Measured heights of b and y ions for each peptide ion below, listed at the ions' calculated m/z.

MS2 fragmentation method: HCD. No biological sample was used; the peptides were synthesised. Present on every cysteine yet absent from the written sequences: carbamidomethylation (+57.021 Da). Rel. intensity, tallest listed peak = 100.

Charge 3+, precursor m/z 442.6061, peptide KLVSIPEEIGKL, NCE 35
132.102; 35 y(1)
215.655; 3 y(4)(2+)
242.186; 11 b(2)
260.197; 28 y(2)
317.218; 59 y(3)
341.255; 23 b(3)
393.224; 59 y(7)(2+)
428.287; 49 b(4)
430.302; 34 y(4)
541.371; 100 b(5)
559.345; 28 y(5)
688.388; 27 y(6)
767.466; 7 b(7)
785.440; 20 y(7)
896.509; 4 b(8)

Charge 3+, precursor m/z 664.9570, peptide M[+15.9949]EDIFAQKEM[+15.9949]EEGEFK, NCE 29
147.113; 22 y(1)
277.085; 39 b(2)
294.181; 51 y(2)
392.112; 58 b(3)
480.245; 17 y(4)
505.196; 18 b(4)
571.755; 25 y(9)(2+)
628.270; 2 b(10)(2+)
635.785; 16 y(10)(2+)
652.265; 3 b(5)
671.303; 65 y(11)(2+)
738.330; 15 y(6)
744.837; 100 y(12)(2+)
801.379; 37 y(13)(2+)
851.360; 2 b(7)
858.893; 52 y(14)(2+)
885.366; 16 y(7)
923.414; 18 y(15)(2+)
1014.408; 24 y(8)
1142.503; 15 y(9)
1270.562; 2 y(10)
1341.599; 3 y(11)

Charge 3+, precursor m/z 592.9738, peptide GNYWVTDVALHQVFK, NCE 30
147.113; 21 y(1)
172.072; 50 b(2)
197.128; 1 y(3)(2+)
294.181; 22 y(2)
329.687; 2 y(5)(2+)
335.135; 26 b(3)
386.229; 3 y(6)(2+)
393.250; 6 y(3)
421.748; 5 y(7)(2+)
471.282; 18 y(8)(2+)
521.214; 6 b(4)
521.308; 12 y(4)
528.795; 13 y(9)(2+)
579.319; 76 y(10)(2+)
628.854; 100 y(11)(2+)
658.367; 25 y(5)
721.893; 42 y(12)(2+)
771.451; 20 y(6)
803.425; 12 y(13)(2+)
842.488; 34 y(7)
941.557; 11 y(8)
1056.584; 17 y(9)
1157.631; 30 y(10)
1256.700; 9 y(11)

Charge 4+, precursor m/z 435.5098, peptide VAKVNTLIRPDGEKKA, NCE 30
171.113; 9 b(2)
218.150; 32 y(2)
266.658; 6 y(5)(2+)
299.208; 13 b(3)
307.187; 3 b(6)(2+)
346.245; 13 y(3)
376.224; 1 y(10)(3+)
398.276; 4 b(4)
450.749; 8 y(8)(2+)
465.265; 2 b(13)(3+)
475.287; 2 y(4)
507.291; 51 y(9)(2+)
523.642; 46 y(14)(3+)
532.309; 9 y(5)
547.321; 100 y(15)(3+)
563.833; 22 y(10)(2+)
604.362; 3 b(11)(2+)
613.367; 10 b(6)
614.356; 14 y(11)(2+)
671.378; 37 y(12)(2+)
720.912; 60 y(13)(2+)
744.389; 5 y(7)
784.960; 2 y(14)(2+)

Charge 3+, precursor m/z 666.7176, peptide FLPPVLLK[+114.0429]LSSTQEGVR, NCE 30
175.119; 5 y(1)
261.160; 13 b(2)
331.209; 5 y(3)
345.182; 1 y(6)(2+)
432.215; 1 y(8)(2+)
460.251; 6 y(4)
488.757; 1 y(9)(2+)
588.310; 8 y(5)
609.826; 3 y(10)(2+)
689.358; 9 y(6)
722.910; 3 y(12)(2+)
772.444; 3 y(13)(2+)
776.390; 17 y(7)
820.970; 12 y(14)(2+)
863.422; 23 y(8)
869.497; 100 y(15)(2+)
976.506; 10 y(9)
1218.644; 3 y(10)
1331.728; 2 y(11)

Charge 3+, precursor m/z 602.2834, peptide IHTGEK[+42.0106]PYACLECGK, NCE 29
147.113; 4 y(1)
204.134; 7 y(2)
251.150; 24 b(2)
352.198; 7 b(3)
354.687; 36 b(6)(2+)
364.165; 25 y(3)
383.665; 12 y(6)(2+)
403.214; 17 b(7)(2+)
484.745; 10 b(8)(2+)
493.208; 19 y(4)
520.264; 9 b(9)(2+)
538.262; 17 b(5)
549.241; 34 y(9)(2+)
606.292; 29 y(5)
708.367; 100 b(6)
766.322; 76 y(6)
837.359; 82 y(7)
968.484; 11 b(8)
1000.423; 23 y(8)
1039.521; 7 b(9)
1097.475; 30 y(9)

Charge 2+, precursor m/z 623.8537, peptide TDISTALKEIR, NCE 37
175.119; 19 y(1)
217.082; 53 b(2)
288.203; 38 y(2)
329.716; 2 y(5)(2+)
330.166; 8 b(3)
365.235; 5 y(6)(2+)
415.758; 9 y(7)(2+)
417.198; 2 b(4)
417.246; 12 y(3)
459.274; 18 y(8)(2+)
515.816; 9 y(9)(2+)
545.341; 26 y(4)
573.330; 3 y(10)(2+)
658.425; 29 y(5)
729.462; 41 y(6)
830.509; 44 y(7)
917.541; 100 y(8)
1030.625; 18 y(9)
1145.652; 4 y(10)

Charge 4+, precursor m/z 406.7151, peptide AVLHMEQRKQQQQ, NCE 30
147.076; 74 y(1)
171.113; 30 b(2)
447.554; 100 y(10)(3+)
472.257; 22 y(7)(2+)
485.249; 51 y(11)(3+)
518.272; 23 y(12)(3+)
536.778; 20 y(8)(2+)
602.299; 91 y(9)(2+)
670.828; 77 y(10)(2+)
727.370; 9 y(11)(2+)

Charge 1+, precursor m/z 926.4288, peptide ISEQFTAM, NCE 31
150.058; 19 y(1)
201.123; 60 b(2)
221.095; 48 y(2)
322.143; 12 y(3)
330.166; 33 b(3)
458.225; 100 b(4)
469.212; 15 y(4)
605.293; 48 b(5)
706.341; 24 b(6)
777.378; 11 b(7)

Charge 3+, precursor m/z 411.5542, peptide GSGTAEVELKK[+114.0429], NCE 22
131.081; 6 y(1)(2+)
145.061; 53 b(2)
251.671; 6 y(3)(2+)
303.130; 9 b(4)
316.192; 6 y(4)(2+)
365.727; 18 y(5)(2+)
374.167; 4 b(5)
389.251; 38 y(2)
430.248; 7 y(6)(2+)
465.766; 39 y(7)(2+)
502.335; 71 y(3)
503.210; 18 b(6)
516.290; 35 y(8)(2+)
544.801; 65 y(9)(2+)
602.278; 7 b(7)
631.377; 100 y(4)
730.446; 58 y(5)
731.321; 4 b(8)
859.488; 25 y(6)
930.525; 17 y(7)

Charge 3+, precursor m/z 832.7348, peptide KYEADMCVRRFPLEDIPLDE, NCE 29
148.060; 45 y(1)
263.087; 68 y(2)
292.166; 11 b(2)
376.171; 5 y(3)
421.208; 5 b(3)
473.224; 70 y(4)
586.308; 14 y(5)
607.272; 7 b(5)
833.913; 20 b(13)(2+)
898.435; 9 b(14)(2+)
945.466; 11 y(15)(2+)
955.948; 100 b(15)(2+)
1012.490; 36 b(16)(2+)
1038.498; 11 y(17)(2+)
1103.019; 21 y(18)(2+)
1117.558; 16 b(18)(2+)
1175.072; 9 b(19)(2+)

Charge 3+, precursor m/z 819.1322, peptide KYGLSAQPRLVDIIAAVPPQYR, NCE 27
175.119; 8 y(1)
292.166; 8 b(2)
330.677; 16 y(5)(2+)
563.294; 4 y(4)
660.346; 100 y(5)
664.870; 36 b(12)(2+)
721.412; 20 b(13)(2+)
748.399; 4 b(7)
759.415; 16 y(6)
777.954; 28 b(14)(2+)
813.472; 36 b(15)(2+)
830.452; 24 y(7)
848.991; 44 b(16)(2+)
854.499; 8 y(15)(2+)
898.525; 40 b(17)(2+)
901.489; 28 y(8)
918.528; 4 y(16)(2+)
954.047; 8 y(17)(2+)
997.563; 20 y(18)(2+)
1014.573; 8 y(9)
1082.615; 44 y(20)(2+)
1127.657; 8 y(10)
1164.147; 32 y(21)(2+)

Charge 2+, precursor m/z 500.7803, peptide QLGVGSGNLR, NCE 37
175.119; 17 y(1)
242.150; 9 b(2)
288.203; 5 y(2)
299.171; 6 b(3)
402.246; 2 y(3)
459.267; 10 y(4)
546.299; 14 y(5)
603.321; 100 y(6)
702.389; 11 y(7)
759.411; 78 y(8)
872.495; 7 y(9)